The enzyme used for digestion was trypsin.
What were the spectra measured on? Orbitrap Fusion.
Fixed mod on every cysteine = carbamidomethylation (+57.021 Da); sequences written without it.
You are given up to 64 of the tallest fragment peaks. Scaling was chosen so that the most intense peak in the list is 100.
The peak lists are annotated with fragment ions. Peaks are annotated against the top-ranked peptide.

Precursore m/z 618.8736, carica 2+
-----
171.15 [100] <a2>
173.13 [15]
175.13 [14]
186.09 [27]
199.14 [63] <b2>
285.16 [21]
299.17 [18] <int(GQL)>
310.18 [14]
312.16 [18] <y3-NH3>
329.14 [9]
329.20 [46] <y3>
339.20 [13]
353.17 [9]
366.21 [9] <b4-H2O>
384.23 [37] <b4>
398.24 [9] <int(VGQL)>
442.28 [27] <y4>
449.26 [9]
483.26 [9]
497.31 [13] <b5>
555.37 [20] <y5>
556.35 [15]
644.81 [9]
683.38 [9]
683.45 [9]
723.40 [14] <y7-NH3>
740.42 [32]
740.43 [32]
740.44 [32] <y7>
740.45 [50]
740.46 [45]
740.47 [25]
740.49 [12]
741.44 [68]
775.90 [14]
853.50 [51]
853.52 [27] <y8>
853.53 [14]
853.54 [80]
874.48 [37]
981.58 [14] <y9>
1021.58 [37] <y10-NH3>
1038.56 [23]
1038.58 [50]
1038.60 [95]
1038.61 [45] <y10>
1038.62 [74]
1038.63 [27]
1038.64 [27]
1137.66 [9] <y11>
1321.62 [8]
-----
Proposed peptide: VVGQLGQILGPR
Estimated confidence: 0.99
Close rivals: -
PTMs: none | Theoretical neutral mass: 1235.7350 Da | Bond coverage: 8 of 11 | Order taken from the database: G6-Q7, G10-R12